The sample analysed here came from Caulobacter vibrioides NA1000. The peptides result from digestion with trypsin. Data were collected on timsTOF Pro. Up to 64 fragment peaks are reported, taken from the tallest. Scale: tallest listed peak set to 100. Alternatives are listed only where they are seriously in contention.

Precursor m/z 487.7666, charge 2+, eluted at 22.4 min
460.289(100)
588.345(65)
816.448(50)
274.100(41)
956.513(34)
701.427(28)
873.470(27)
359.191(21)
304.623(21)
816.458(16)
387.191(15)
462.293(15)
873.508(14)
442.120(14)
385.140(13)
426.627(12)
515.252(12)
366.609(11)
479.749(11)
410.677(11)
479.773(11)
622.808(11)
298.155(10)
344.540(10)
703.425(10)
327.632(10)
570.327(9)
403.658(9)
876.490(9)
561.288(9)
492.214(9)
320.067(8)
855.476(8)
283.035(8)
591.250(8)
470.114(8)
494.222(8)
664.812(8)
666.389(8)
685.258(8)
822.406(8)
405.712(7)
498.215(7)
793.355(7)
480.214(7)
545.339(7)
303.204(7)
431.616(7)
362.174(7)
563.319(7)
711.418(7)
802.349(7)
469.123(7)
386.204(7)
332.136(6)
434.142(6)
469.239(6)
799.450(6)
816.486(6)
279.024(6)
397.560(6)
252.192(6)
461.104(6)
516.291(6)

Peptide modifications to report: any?
The answer is no.

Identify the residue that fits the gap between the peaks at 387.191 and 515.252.
The residue matching the gap of 128.061 is glutamine (Q), residue mass 128.059.

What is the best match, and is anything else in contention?
TGDLQTALR 99%

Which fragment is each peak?
- 274.10: b3
- 359.19: a4
- 387.19: b4
- 460.29: y4
- 498.22: b5-NH3
- 515.25: b5
- 570.33: y5-H2O
- 588.35: y5
- 701.43: y6
- 816.46: y7
- 855.48: y8-H2O
- 873.47: y8